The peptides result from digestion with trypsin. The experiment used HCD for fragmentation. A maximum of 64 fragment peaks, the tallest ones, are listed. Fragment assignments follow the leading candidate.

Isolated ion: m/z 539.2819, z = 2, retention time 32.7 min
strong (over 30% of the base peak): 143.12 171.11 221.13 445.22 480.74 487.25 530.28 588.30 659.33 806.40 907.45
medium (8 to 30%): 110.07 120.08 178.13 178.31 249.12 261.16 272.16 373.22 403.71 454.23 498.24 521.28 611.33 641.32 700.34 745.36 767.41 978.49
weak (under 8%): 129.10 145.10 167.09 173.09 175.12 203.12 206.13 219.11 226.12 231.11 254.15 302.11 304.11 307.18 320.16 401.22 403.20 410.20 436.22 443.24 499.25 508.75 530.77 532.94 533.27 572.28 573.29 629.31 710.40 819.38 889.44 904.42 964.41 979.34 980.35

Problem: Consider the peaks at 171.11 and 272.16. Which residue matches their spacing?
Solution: Gap 101.05: threonine (T), residue mass 101.05.

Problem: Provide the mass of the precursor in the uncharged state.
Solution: 1076.549 Da, i.e. (m/z − 1.00728) × 2.

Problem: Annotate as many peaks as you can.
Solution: 261.16: y3; 487.25: y5; 588.30: y6; 659.33: y7; 806.40: y8; 403.71: y8++; 907.45: y9; 454.23: y9++; 978.49: y10; 171.11: b2; 272.16: b3; 129.10: y1-H2O; 641.32: y7-H2O; 889.44: y9-H2O; 445.22: y9-H2O++; 480.74: y10-H2O++; 254.15: b3-H2O; 401.22: b4-H2O; 143.12: a2; 530.28: parent-H2O++; 530.77: parent-NH3++; 145.10: internal-AT-CO; 173.09: internal-AT; 219.11: internal-FA; 221.13: internal-TF-CO; 231.11: internal-TF-H2O; 249.12: internal-TF; 320.16: internal-ATF; 120.08: F immonium

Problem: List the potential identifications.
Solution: VATFATPEGGK
Reliability: almost certain, 99%
Other candidates: nothing close

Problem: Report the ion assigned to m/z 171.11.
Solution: m/z: 171.11 | Ion: b2 | Description: the first 2 residues (VA), charge 1+

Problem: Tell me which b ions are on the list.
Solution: b2 and b3.

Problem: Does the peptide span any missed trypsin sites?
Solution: It has none.